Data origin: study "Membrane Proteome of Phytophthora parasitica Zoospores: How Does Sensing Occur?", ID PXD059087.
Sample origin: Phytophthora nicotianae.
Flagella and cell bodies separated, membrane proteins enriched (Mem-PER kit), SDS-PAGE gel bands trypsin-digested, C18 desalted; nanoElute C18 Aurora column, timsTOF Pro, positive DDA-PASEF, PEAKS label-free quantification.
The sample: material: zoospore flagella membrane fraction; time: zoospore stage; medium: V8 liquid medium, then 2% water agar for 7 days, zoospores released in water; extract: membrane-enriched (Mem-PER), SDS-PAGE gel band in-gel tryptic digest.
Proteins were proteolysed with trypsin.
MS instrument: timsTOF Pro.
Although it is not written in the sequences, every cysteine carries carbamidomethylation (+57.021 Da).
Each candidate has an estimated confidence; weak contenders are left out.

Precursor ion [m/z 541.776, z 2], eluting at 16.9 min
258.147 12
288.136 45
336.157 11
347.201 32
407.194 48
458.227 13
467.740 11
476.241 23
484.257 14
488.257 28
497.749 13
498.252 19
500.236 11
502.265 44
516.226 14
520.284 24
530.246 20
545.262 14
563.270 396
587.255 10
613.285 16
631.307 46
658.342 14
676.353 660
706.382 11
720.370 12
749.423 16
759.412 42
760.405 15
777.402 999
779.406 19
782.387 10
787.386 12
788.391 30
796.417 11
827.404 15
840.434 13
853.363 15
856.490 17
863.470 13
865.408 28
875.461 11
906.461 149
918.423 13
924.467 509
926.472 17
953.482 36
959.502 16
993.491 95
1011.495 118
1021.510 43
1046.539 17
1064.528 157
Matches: {"ASFTLSEAEK": "99%"}
Neutral mass: 1081.537 Da
Assignments:
258.147,y2-H2O
288.136,b3-H2O
336.157,int(SFT)
407.194,b4
458.227,y4-H2O
476.241,y4
497.749,y9-NH3^2
502.265,b5-H2O
520.284,b5
545.262,y5-H2O
563.270,y5
658.342,y6-H2O
676.353,y6
777.402,y7
906.461,y8-H2O
918.423,b9-H2O
924.467,y8
993.491,y9-H2O
1011.495,y9